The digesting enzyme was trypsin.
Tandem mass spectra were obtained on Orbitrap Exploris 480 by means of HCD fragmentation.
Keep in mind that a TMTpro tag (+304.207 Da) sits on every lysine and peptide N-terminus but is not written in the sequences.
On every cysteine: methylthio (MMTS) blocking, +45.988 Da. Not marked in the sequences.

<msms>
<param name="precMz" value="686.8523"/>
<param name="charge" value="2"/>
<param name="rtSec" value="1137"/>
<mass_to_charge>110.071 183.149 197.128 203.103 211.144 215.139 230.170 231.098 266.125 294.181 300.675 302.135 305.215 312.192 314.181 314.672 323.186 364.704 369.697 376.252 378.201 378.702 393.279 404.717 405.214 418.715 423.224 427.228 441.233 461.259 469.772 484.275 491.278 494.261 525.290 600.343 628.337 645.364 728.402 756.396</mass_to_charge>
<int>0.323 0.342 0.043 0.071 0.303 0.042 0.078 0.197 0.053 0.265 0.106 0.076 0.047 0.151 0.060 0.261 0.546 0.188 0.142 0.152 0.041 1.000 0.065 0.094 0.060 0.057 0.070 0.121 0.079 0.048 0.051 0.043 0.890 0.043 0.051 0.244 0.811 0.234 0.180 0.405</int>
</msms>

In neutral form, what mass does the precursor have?
The value is 1371.690 Da, the product of (m/z − 1.00728) and 2.

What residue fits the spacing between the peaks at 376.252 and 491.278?
The peaks are 115.026 apart, matching aspartate (D) with residue mass 115.027.

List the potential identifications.
ADHQPLTEAS (high)

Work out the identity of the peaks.
b2+ at 491.28 | b3+ at 628.34 | b4+ at 756.40 | imm H at 110.07 | internal PLT-H2O at 294.18 | a3+ at 600.34 | a4+ at 728.40 | b1+ at 376.25 | internal PLT at 312.19 | b5++ at 427.23 | internal PLTE at 441.23 | internal TEA at 302.14 | b5-NH3++ at 418.72 | b7-H2O++ at 525.29 | tag ion at 305.22